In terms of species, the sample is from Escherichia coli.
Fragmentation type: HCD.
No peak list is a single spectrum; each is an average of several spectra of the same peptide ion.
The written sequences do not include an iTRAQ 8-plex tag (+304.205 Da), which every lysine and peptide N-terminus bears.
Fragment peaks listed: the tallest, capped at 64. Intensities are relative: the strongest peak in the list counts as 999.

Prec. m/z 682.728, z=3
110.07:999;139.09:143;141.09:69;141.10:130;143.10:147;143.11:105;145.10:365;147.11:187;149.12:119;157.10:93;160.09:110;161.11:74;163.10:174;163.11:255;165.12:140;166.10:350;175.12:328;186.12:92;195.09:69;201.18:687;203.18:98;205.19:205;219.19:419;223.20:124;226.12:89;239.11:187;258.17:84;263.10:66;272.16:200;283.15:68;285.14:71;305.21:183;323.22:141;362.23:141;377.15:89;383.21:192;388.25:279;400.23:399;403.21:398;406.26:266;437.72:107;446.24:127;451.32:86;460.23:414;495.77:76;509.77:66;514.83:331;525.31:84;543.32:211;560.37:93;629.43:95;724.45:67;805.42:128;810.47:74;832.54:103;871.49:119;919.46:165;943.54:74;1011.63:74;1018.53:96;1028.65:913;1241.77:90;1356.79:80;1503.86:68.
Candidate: THFDNVPVKPQR, probability 0.99
Modifications: only the fixed ones
Monoisotopic mass: 2045.1632 Da
Backbone bonds with an ion: 9 of 11
Protein match: Glyoxylate carboligase (gcl, P0AEP7)
Protein's organism: Escherichia coli
Order not shown by the fragments: P7-V8, P10-Q11
Ion assignments:
110.07:999 immonium H;139.09:143 none;141.09:69 none;141.10:130 none;143.10:147 none;143.11:105 none;145.10:365 none;147.11:187 none;149.12:119 none;157.10:93 none;160.09:110 none;161.11:74 none;163.10:174 none;163.11:255 none;165.12:140 none;166.10:350 none;175.12:328 y1;186.12:92 none;195.09:69 none;201.18:687 none;203.18:98 none;205.19:205 none;219.19:419 none;223.20:124 none;226.12:89 int PQ;239.11:187 none;258.17:84 none;263.10:66 int FD;272.16:200 b2(2+);283.15:68 none;285.14:71 int HF;305.21:183 tag ion;323.22:141 none;362.23:141 none;377.15:89 int FDN;383.21:192 y3-NH3;388.25:279 none;400.23:399 y3;403.21:398 b4(2+);406.26:266 b1;437.72:107 none;446.24:127 none;451.32:86 none;460.23:414 b5(2+);495.77:76 none;509.77:66 b6(2+);514.83:331 y6(2+);525.31:84 b2-H2O;543.32:211 b2;560.37:93 none;629.43:95 int PVK;724.45:67 none;805.42:128 b4;810.47:74 none;832.54:103 y4;871.49:119 none;919.46:165 b5;943.54:74 none;1011.63:74 y6-NH3;1018.53:96 b6;1028.65:913 y6;1241.77:90 y8;1356.79:80 y9;1503.86:68 y10.